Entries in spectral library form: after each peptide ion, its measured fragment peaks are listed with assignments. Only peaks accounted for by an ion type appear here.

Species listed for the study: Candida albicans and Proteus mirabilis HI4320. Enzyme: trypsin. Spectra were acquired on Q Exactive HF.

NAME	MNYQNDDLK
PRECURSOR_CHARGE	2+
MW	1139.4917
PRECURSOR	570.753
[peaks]
129.102[100.0] [y1-H2O]
130.086[72.7] [y1-NH3]
136.076[88.2] [imm(Y)]
147.113[97.6] [y1]
229.063[25.9] [b2-NH3]
230.076[17.5] [internal ND]
246.090[45.8] [b2]
260.196[62.5] [y2]
292.128[23.1] [internal YQ]
345.104[31.6] [internal NDD]
375.224[30.6] [y3]
490.249[20.4] [y4]
604.292[35.4] [y5]
715.329[25.1] [y6-NH3]
732.348[15.8] [y6]
895.420[23.7] [y7]
$$$$
P(correct): 99%

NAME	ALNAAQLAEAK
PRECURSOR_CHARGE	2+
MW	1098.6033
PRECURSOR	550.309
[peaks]
129.102[31.4] [y1-H2O]
130.086[15.1] [y1-NH3]
147.113[23.0] [y1]
157.133[100.0] [a2]
158.092[25.1] [internal NA-CO]
185.128[37.8] [b2]
186.087[23.9] [internal NA]
200.103[16.4] [internal AQ]
201.087[10.1] [internal AE]
218.150[32.2] [y2]
228.134[13.4] [internal LN]
257.124[16.7] [internal NAA]
271.141[9.9] [internal AAQ]
299.171[24.6] [b3]
313.187[14.5] [internal AQL]
329.182[21.0] [y3-H2O]
347.192[13.2] [y3]
384.224[10.3] [internal AAQL]
418.229[29.8] [y4]
531.315[27.4] [y5]
642.346[13.1] [y6-NH3]
659.371[12.9] [y6]
730.411[27.5] [y7]
801.446[13.8] [y8]
915.489[15.7] [y9]
$$$$
P(correct): 99%